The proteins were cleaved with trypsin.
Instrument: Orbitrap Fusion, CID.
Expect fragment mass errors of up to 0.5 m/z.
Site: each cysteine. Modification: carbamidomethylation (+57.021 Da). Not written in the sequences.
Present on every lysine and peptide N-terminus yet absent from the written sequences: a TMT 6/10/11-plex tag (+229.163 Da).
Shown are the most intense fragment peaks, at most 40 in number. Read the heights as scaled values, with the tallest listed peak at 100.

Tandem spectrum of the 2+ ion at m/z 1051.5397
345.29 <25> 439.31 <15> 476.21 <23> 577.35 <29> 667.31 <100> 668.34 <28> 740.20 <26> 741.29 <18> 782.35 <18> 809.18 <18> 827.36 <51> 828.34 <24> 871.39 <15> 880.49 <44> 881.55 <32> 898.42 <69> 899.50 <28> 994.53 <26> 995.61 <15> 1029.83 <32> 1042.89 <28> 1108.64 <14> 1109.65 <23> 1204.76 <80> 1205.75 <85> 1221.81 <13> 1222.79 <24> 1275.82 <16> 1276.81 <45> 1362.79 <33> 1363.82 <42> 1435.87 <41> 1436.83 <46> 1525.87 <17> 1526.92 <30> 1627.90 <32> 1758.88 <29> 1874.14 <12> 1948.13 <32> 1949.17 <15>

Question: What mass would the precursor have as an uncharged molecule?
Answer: In daltons, 2101.065, from (m/z − 1.00728) × 2.

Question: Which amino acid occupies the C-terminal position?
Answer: Arginine (R).

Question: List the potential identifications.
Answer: {"DMTYSAPIIVDVEYTR": "99%"}

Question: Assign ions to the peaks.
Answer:
- 439.31: y3
- 667.31: y5
- 782.35: y6
- 994.53: y8
- 1204.76: y10
- 1275.82: y11
- 1362.79: y12
- 1525.87: y13
- 345.29: b1
- 476.21: b2
- 577.35: b3
- 740.20: b4
- 827.36: b5
- 898.42: b6
- 1108.64: b8
- 1221.81: b9
- 1435.87: b11
- 809.18: b5-H2O
- 880.49: b6-H2O
- 1042.89: parent-H2O++
- 668.34: y5 13C
- 828.34: b5 13C
- 899.50: b6 13C

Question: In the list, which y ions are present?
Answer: y3, y5, y6, y8, y10, y11, y12 and y13.

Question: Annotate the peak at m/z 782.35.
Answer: At m/z 782.35: y6, corresponding to the last 6 residues (DVEYTR), charge 1+.